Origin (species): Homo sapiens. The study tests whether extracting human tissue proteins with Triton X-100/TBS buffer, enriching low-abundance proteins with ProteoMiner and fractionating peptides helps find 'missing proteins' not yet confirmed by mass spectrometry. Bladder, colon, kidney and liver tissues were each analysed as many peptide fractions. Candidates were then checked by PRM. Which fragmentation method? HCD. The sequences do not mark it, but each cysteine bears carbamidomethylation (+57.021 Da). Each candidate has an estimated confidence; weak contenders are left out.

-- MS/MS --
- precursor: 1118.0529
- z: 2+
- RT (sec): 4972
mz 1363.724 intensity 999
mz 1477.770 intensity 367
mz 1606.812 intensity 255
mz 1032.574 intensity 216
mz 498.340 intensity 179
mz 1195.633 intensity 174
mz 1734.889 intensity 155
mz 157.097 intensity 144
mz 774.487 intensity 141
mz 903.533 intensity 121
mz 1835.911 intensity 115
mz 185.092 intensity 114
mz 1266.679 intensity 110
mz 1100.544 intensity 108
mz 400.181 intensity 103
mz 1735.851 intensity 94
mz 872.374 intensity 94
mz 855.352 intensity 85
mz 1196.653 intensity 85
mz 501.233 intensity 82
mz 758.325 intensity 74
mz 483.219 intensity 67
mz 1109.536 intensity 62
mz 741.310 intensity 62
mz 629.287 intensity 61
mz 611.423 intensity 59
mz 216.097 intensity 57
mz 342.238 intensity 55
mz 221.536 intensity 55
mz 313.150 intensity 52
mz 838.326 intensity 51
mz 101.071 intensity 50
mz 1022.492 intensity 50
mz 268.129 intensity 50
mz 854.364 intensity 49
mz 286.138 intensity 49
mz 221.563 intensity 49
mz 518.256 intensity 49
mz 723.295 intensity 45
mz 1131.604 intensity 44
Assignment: SPTNTQENPAYEEYIRPLL (high, 99%)
Mods: none
Formula: C99H151N25O34
Calculated mass: 2234.0855 Da
Precursor mass error: +2.6 ppm
Share of listed intensity explained: 87%
Backbone bonds with an ion: 15 of 18
Species: Homo sapiens
Annotated peaks:
y3 +PLL	342.238
y4 +R	498.340
y5 +I	611.423
y6 +Y	774.487
y7 +E	903.533
y8 +E	1032.574
y9 +Y	1195.633
y10 +A	1266.679
y11 +P	1363.724
y12 +N	1477.770
y13 +E	1606.812
y14 +Q	1734.889
y15 +T	1835.911
b2 +SP	185.092
b3 +T	286.138
b4 +N	400.181
b5 +T	501.233
b6 +Q	629.287
b7 +E	758.325
b8 +N	872.374
b3-H2O	268.129
b5-H2O	483.219
b7-NH3	741.310
b8-H2O	854.364
b8-NH3	855.352
a2	157.097
precursor-NH3++	1109.536
TN internal	216.097
PTN internal	313.150
immonium Q	101.071